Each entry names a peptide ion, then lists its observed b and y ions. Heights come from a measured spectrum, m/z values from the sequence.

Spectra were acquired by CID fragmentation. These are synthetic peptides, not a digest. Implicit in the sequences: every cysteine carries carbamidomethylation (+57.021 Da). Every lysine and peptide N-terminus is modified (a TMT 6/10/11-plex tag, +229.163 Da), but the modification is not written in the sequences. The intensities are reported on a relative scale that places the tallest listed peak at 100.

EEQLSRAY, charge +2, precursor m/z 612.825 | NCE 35
182.081 (3) [y1]
248.629 (2) [y4²⁺]
253.118 (3) [y2]
359.213 (17) [b1]
409.219 (8) [y3]
433.722 (2) [y7²⁺]
486.769 (100) [b6²⁺]
488.255 (29) [b2]
496.251 (16) [y4]
522.288 (30) [b7²⁺]
616.314 (12) [b3]
729.398 (29) [b4]
737.394 (23) [y6]
816.430 (14) [b5]
866.437 (17) [y7]

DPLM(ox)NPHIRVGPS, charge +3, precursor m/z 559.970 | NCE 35
203.103 (11) [y2]
345.197 (67) [b1]
383.222 (33) [y7²⁺]
431.748 (100) [y8²⁺]
442.250 (22) [b2]
488.770 (11) [y9²⁺]
515.294 (67) [y5]
525.766 (44) [b7²⁺]
582.308 (11) [b8²⁺]
628.378 (89) [y6]
660.358 (22) [b9²⁺]
667.356 (61) [y12²⁺]
702.369 (22) [b4]
709.892 (11) [b10²⁺]
738.403 (28) [b11²⁺]
765.437 (28) [y7]
786.930 (6) [b12²⁺]
816.412 (39) [b5]
862.489 (39) [y8]
976.532 (11) [y9]

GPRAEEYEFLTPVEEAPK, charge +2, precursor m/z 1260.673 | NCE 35
376.276 (12) [y1]
473.328 (86) [y2]
540.346 (3) [b3]
544.366 (30) [y3]
611.383 (1) [b4]
654.825 (11) [b9²⁺]
673.408 (22) [y4]
711.367 (5) [b10²⁺]
740.425 (18) [b5]
761.891 (9) [b11²⁺]
802.451 (16) [y5]
859.951 (6) [b13²⁺]
869.468 (24) [b6]
901.519 (5) [y6]
924.472 (9) [b14²⁺]
988.994 (19) [b15²⁺]
991.004 (1) [y15²⁺]
998.572 (100) [y7]
1024.512 (10) [b16²⁺]
1032.531 (12) [b7]
1073.039 (4) [b17²⁺]
1099.620 (35) [y8]
1117.581 (8) [y17²⁺]
1161.574 (43) [b8]
1212.704 (10) [y9]
1308.642 (15) [b9]
1359.772 (24) [y10]
1421.726 (34) [b10]
1488.815 (7) [y11]
1522.774 (59) [b11]
1651.878 (15) [y12]
1718.895 (16) [b13]
1780.921 (9) [y13]
1847.938 (33) [b14]
1909.963 (2) [y14]
1976.980 (53) [b15]
1981.000 (3) [y15]

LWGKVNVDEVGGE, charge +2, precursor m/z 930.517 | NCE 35
343.254 (9) [b1]
490.214 (2) [y5]
529.334 (10) [b2]
578.866 (16) [b6²⁺]
586.355 (7) [b3]
605.241 (1) [y6]
628.400 (15) [b7²⁺]
637.843 (2) [y10²⁺]
666.354 (2) [y11²⁺]
685.913 (70) [b8²⁺]
704.310 (1) [y7]
750.435 (100) [b9²⁺]
759.393 (7) [y12²⁺]
799.969 (55) [b10²⁺]
818.353 (8) [y8]
828.480 (30) [b11²⁺]
856.990 (30) [b12²⁺]
917.421 (3) [y9]
943.613 (5) [b4]
1042.681 (7) [b5]
1156.724 (4) [b6]
1255.793 (5) [b7]
1274.679 (3) [y10]
1331.700 (7) [y11]
1370.820 (4) [b8]
1499.862 (2) [b9]
1517.780 (8) [y12]

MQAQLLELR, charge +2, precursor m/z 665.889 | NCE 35
288.203 (66) [y2]
361.211 (16) [b1]
417.246 (3) [y3]
489.269 (18) [b2]
530.330 (5) [y4]
560.306 (11) [b3]
643.414 (7) [y5]
688.365 (28) [b4]
771.472 (8) [y6]
801.449 (37) [b5]
842.509 (18) [y7]
914.533 (32) [b6]
970.568 (28) [y8]
1043.576 (100) [b7]
1156.660 (15) [b8]

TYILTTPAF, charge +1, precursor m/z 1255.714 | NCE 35
494.281 (18) [b2]
607.365 (41) [b3]
720.449 (52) [b4]
821.497 (48) [b5]
922.545 (100) [b6]
1090.635 (23) [b8]

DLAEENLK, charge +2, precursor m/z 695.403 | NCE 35
345.197 (100) [b1]
376.276 (72) [y1]
431.248 (3) [y5²⁺]
458.281 (55) [b2]
489.360 (33) [y2]
529.318 (76) [b3]
603.403 (89) [y3]
658.361 (75) [b4]
732.445 (80) [y4]
787.404 (81) [b5]
861.488 (70) [y5]
901.446 (61) [b6]
932.525 (96) [y6]
1014.531 (57) [b7]
1045.609 (98) [y7]

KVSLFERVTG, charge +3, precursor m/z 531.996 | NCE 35
177.087 (7) [y2]
294.218 (50) [b1²⁺]
343.752 (40) [b2²⁺]
354.687 (17) [y6²⁺]
387.268 (77) [b3²⁺]
411.229 (33) [y7²⁺]
432.257 (40) [y4]
443.810 (50) [b4²⁺]
504.280 (7) [y9²⁺]
517.344 (100) [b5²⁺]
561.299 (10) [y5]
581.865 (67) [b6²⁺]
587.428 (10) [b1]
659.916 (10) [b7²⁺]
686.497 (13) [b2]
708.367 (33) [y6]
709.450 (30) [b8²⁺]
821.452 (20) [y7]
908.484 (37) [y8]
1007.552 (23) [y9]

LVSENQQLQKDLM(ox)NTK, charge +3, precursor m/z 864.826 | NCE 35
343.254 (17) [b1]
442.323 (33) [b2]
591.366 (17) [y3]
658.397 (17) [b4]
813.983 (83) [b10²⁺]
851.486 (17) [y5]
871.496 (100) [b11²⁺]
928.038 (33) [b12²⁺]
1076.078 (33) [y14²⁺]
1125.612 (33) [y15²⁺]
1141.641 (17) [b8]

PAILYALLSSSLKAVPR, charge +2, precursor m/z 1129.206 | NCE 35
371.240 (5) [y3]
398.260 (30) [b2]
442.277 (9) [y4]
511.344 (53) [b3]
624.428 (63) [b4]
643.903 (2) [y10²⁺]
700.445 (5) [y11²⁺]
735.964 (2) [y12²⁺]
787.492 (56) [b5]
799.535 (20) [y5]
817.496 (4) [y13²⁺]
858.529 (77) [b6]
874.038 (1) [y14²⁺]
908.571 (18) [b13²⁺]
912.619 (18) [y6]
930.580 (7) [y15²⁺]
944.090 (42) [b14²⁺]
966.098 (3) [y16²⁺]
971.613 (100) [b7]
993.624 (65) [b15²⁺]
999.651 (26) [y7]
1042.150 (11) [b16²⁺]
1084.697 (77) [b8]
1086.683 (55) [y8]
1171.729 (17) [b9]
1173.715 (88) [y9]
1286.799 (81) [y10]
1345.793 (1) [b11]
1399.883 (63) [y11]
1470.921 (72) [y12]
1633.984 (85) [y13]
1747.068 (63) [y14]
1816.135 (19) [b13]
1860.152 (15) [y15]
1887.172 (17) [b14]
1931.189 (5) [y16]
1986.240 (47) [b15]

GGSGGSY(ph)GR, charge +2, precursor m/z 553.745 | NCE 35
175.119 (5) [y1]
232.140 (2) [y2]
287.192 (4) [b1]
344.213 (5) [b2]
382.142 (1) [y7²⁺]
431.245 (8) [b3]
475.170 (11) [y3]
488.267 (11) [b4]
545.288 (100) [b5]
562.202 (2) [y4]
619.224 (8) [y5]
632.320 (8) [b6]
676.245 (8) [y6]
763.277 (4) [y7]
820.299 (4) [y8]
875.350 (7) [b7]
932.371 (18) [b8]

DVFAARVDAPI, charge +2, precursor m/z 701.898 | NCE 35
229.155 (2) [y2]
345.197 (7) [b1]
444.266 (3) [b2]
445.258 (4) [b6²⁺]
514.287 (2) [y5]
552.306 (100) [b8²⁺]
587.825 (24) [b9²⁺]
591.334 (3) [b3]
636.351 (8) [b10²⁺]
662.371 (4) [b4]
670.388 (9) [y6]
733.408 (2) [b5]
741.425 (1) [y7]
812.462 (3) [y8]
959.531 (5) [y9]
1058.599 (5) [y10]
1103.605 (3) [b8]
1174.642 (3) [b9]

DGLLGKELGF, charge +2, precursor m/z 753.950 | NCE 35
345.197 (30) [b1]
402.219 (8) [b2]
496.803 (1) [y7²⁺]
515.303 (24) [b3]
521.837 (24) [b6²⁺]
586.358 (100) [b7²⁺]
628.387 (38) [b4]
642.900 (67) [b8²⁺]
671.411 (52) [b9²⁺]
685.408 (6) [b5]
822.492 (9) [y5]
879.514 (38) [y6]
992.598 (22) [y7]
1042.666 (1) [b6]
1105.682 (4) [y8]
1162.703 (38) [y9]